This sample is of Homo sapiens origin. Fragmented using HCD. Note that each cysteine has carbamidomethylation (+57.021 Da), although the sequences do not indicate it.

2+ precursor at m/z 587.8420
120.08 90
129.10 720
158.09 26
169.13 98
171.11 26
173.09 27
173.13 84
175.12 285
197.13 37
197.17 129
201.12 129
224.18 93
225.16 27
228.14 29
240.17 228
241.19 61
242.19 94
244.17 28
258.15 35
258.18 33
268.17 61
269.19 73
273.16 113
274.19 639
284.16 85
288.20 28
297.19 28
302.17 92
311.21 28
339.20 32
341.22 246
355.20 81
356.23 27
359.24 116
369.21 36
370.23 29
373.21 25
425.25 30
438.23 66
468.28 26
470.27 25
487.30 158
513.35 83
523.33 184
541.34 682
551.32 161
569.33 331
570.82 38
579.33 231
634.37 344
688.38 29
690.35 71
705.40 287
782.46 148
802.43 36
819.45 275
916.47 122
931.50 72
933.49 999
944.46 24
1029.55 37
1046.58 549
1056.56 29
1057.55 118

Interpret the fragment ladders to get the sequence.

Precursor (2+) at m/z 587.8420: neutral mass 1173.669 Da.

y series, reading in from the C-terminus, initial value water plus a proton (19.018):
y1 175.12: +156.10 = R
y2 288.20: +113.08 = L/I
y3 359.24: +71.04 = A
y4 487.30: +128.06 = Q
y5 634.37: +147.07 = F
y6 705.40: +71.03 = A
y7 819.45: +114.05 = N
y8 933.49: +114.04 = N
y9 1046.58: +113.09 = L/I
Between the last y ion and the whole peptide (MH+): 128.10 = K

b ladder as read from the N-terminus, with a proton (1.007) as the base:
b2 242.19: +241.18 = a gap that could be K + L/I
b3 356.23: +114.04 = N
b4 470.27: +114.04 = N
b6 688.38: +218.11 = a gap that could be A + F

Match = KLNNAFQALR, mass (calc.) = 1173.662 Da. The steps do not tell L from I, so the letters chosen there are not shown by the ladders.

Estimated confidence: 99%
Peak labels: 933.49 -> y(8), 1046.58 -> y(9), 634.37 -> y(5), 705.40 -> y(6), 175.12 -> y(1), 819.45 -> y(7), 579.33 -> p-NH3^2, 487.30 -> y(4), 916.47 -> y(8)-NH3, 359.24 -> y(3), 242.19 -> b(2), 224.18 -> b(2)-H2O, 120.08 -> immonium F, 1029.55 -> y(9)-NH3, 802.43 -> y(7)-NH3, 339.20 -> b(3)-NH3, 688.38 -> b(6), 228.14 -> internal LN, 288.20 -> y(2), 225.16 -> b(2)-NH3, 356.23 -> b(3), 158.09 -> y(1)-NH3, 470.27 -> b(4)